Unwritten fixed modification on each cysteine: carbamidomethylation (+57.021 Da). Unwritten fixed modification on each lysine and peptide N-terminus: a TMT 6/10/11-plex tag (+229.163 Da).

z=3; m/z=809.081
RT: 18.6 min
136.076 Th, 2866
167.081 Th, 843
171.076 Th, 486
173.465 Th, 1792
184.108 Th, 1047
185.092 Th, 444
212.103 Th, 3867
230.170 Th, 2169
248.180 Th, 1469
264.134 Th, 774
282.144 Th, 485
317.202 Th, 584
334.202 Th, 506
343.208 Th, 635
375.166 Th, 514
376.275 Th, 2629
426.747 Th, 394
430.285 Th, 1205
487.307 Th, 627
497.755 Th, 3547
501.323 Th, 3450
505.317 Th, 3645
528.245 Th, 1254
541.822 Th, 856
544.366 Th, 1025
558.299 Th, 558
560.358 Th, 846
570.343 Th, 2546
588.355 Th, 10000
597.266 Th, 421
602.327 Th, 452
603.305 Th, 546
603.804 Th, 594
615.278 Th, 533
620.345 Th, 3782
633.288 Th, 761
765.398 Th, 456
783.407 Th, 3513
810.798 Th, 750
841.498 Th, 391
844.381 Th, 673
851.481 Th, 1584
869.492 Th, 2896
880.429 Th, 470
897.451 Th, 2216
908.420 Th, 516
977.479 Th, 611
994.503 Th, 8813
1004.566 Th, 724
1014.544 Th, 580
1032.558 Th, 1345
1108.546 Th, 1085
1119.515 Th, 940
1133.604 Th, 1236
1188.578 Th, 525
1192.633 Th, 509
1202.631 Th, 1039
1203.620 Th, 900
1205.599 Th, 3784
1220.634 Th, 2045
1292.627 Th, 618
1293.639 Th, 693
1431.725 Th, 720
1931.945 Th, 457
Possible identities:
#1 SIASPPSYTSPNPNYDEK (confident)
Theoretical neutral mass: 2424.2215 Da
Intensity explained: 85%
Bonds covered: 15 of 17
Source protein: Glucanase (CTHT_0050750, G0SD43)
Protein's organism: Chaetomium thermophilum
Observed mass: 2424.221 Da
Stretches of unproven order: P5-S7
Explained peaks:
- 136.076: imm Y
- 167.081: internal SP-H2O
- 184.108: internal PN-CO
- 185.092: internal SP
- 212.103: internal PN
- 230.170: cleaved tag
- 264.134: internal SPP-H2O
- 282.144: internal SPP
- 317.202: b1
- 375.166: internal PNY
- 376.275: y1
- 430.285: b2
- 487.307: y2-H2O
- 497.755: y6++
- 501.323: b3
- 505.317: y2
- 560.358: a4
- 570.343: b4-H2O
- 588.355: b4
- 603.305: y8++
- 603.804: y8++ isotope
- 620.345: y3
- 633.288: internal PPSYTS
- 765.398: y4-H2O
- 783.407: y4
- 841.498: a7
- 851.481: b7-H2O
- 869.492: b7
- 880.429: y5-NH3
- 897.451: y5
- 977.479: y6-NH3
- 994.503: y6
- 1004.566: a8
- 1014.544: b8-H2O
- 1032.558: b8
- 1108.546: y7
- 1133.604: b9
- 1188.578: y8-NH3
- 1192.633: a10
- 1202.631: b10-H2O
- 1205.599: y8
- 1220.634: b10
- 1292.627: y9
- 1293.639: y9 isotope
- 1431.725: b12

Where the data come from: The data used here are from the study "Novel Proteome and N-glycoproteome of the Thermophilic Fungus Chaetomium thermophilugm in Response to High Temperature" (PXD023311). This one is from Thermochaetoides thermophila. Recorded for this sample: strain: CGMCC 3.17990; material: mycelium; medium: CCM medium; time: 3 days growth; temperature: 30, 50 and 55 °C mixed in one TMT set; fraction: 15. Proteins were proteolysed with trypsin. Fragmentation by HCD; spectra measured on Q Exactive Plus.